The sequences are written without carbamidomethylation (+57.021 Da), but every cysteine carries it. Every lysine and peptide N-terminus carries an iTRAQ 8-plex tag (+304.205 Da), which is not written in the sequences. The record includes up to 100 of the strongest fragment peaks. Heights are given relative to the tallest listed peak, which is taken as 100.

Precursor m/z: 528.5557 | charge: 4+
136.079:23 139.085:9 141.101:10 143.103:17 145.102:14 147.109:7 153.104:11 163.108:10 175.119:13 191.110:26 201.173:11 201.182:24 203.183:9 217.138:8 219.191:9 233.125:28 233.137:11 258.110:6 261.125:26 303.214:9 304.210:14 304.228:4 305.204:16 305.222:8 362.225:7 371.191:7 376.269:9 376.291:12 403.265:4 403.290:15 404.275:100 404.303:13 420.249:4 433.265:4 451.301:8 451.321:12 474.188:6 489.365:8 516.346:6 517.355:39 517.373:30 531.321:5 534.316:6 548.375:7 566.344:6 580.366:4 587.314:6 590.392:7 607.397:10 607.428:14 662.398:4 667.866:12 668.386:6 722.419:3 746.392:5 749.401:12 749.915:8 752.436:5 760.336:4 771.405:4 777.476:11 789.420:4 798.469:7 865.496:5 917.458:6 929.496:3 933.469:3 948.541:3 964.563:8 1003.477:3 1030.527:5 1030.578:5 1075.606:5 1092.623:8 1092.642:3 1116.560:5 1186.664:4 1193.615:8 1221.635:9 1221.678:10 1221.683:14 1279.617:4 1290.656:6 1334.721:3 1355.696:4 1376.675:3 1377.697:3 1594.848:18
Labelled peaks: 175.119 [y1 +R] | 607.428 [y2 +K] | 304.210 [y2++] | 964.563 [y5 +ELD] | 1092.623 [y6 +Q] | 1221.678 [y7 +E] | 1334.721 [y8 +L] | 667.866 [y8++] | 749.401 [y9++ +Y] | 1594.848 [y10 +P] | 404.275 [b1 +V] | 517.373 [b2 +L] | 777.476 [b4 +PY] | 590.392 [y2-NH3] | 1075.606 [y6-NH3] | 789.420 [y10-NH3++] | 376.291 [a1] | 489.365 [a2] | 371.191 [int(LEQ)] | 136.079 [imm Y]
Suggested sequence: VLPYLEQELDKR
Chance of being right: 99%
Elemental formula: C82[13C]14H159N23[15N]2O27; Monoisotopic mass: 2110.2248 Da; Precursor mass error: -14.7 ppm; Cleavages seen: 9 of 11; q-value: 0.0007; Precursor neutral mass: 2110.194 Da; Residues whose order the peaks leave open: E8-D10

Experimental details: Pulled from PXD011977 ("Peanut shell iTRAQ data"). The sample derives from Arachis hypogaea. Proteolytic enzyme: trypsin. Acquisition instrument: TripleTOF 5600.